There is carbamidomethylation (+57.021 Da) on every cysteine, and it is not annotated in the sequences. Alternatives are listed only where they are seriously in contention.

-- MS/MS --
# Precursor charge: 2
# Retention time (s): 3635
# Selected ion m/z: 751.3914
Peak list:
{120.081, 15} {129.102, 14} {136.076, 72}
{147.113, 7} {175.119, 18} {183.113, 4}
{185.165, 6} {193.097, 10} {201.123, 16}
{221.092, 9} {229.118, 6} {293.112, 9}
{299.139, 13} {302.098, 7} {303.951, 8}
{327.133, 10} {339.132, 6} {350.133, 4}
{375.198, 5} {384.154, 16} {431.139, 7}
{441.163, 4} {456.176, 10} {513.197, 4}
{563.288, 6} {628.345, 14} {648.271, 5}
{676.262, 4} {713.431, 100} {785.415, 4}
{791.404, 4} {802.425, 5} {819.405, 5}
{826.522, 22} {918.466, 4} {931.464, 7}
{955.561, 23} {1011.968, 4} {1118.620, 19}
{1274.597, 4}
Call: GYYYEIPSIGAIR
Assignment confidence: 0.99
Modified residues: none; Elemental formula: C71H104N16O20; Backbone bonds with an ion: 6 of 12; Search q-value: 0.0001; Protein: Voltage-dependent calcium channel subunit alpha-2/delta-1 (CACNA2D1, P54289); Protein positions: 408-420; Observed mass: 1500.768 Da; Order taken from the database: G1-Y2, P7-I12
Identified fragments:
- y1, 175.12
- y7, 713.43
- y8, 826.52
- y9, 955.56
- y10, 1118.62
- b2, 221.09
- b3, 384.15
- b5, 676.26
- a2, 193.10
- a5, 648.27
- internal SI-H2O, 183.11
- internal SI, 201.12
- internal YE, 293.11
- internal YY-CO, 299.14
- internal YY, 327.13
- internal YYE, 456.18
- imm. Y, 136.08
Another precursor seems to contribute: EVDDLEQWIAER, charge 2, m/z 751.86; its peaks: b2 229.12, y3 375.20, y6 802.43, y7 931.46, y10 1274.60

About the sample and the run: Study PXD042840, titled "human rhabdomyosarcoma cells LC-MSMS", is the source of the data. Source organism: Homo sapiens. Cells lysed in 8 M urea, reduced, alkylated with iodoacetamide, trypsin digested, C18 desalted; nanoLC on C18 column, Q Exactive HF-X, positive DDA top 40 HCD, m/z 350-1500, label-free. Experimental condition: strain: RD cell line; EV-A71 strain H; material: cells; medium: DMEM with 2% FBS; treatment: EV-A71 infection + Pien Tze Huang; dose: 20 µg/mL Pien Tze Huang; MOI 0.01; time: 24 h. Protease: trypsin. Ion dissociation was performed by HCD.